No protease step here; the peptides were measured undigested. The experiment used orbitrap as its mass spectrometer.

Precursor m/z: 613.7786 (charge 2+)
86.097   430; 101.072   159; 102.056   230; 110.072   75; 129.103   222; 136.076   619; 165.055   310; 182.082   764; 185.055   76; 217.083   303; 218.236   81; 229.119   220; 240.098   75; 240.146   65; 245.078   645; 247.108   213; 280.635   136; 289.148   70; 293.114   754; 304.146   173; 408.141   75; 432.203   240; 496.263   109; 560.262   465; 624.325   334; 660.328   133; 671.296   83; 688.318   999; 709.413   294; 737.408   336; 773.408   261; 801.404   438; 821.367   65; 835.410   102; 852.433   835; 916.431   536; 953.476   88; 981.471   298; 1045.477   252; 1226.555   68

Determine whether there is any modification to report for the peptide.
Yes, it is modified: oxidation on M2.

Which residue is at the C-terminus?
That is tyrosine (Y).

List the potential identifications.
RM(+15.99)QQQLDEY
Chance of being right: 0.99

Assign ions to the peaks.
y1: 182.082
b2: 304.146
b3: 432.203
b4: 560.262
b4²⁺: 280.635
b5: 688.318
b6: 801.404
b7: 916.431
b8: 1045.477
y2-H2O: 293.114
y3-H2O: 408.141
b2-CH4SO: 240.146
b4-CH4SO: 496.263
b5-CH4SO: 624.325
b5-NH3: 671.296
b6-CH4SO: 737.408
b7-CH4SO: 852.433
b8-CH4SO: 981.471
a5: 660.328
a6: 773.408
precursor: 1226.555
int(DE-CO): 217.083
int(LD): 229.119
int(DE): 245.078
immonium L/I: 86.097
immonium Q: 101.072
immonium E: 102.056
immonium Y: 136.076

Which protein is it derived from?
Prelamin-A/C (LMNA, P02545), residues 351 to 359.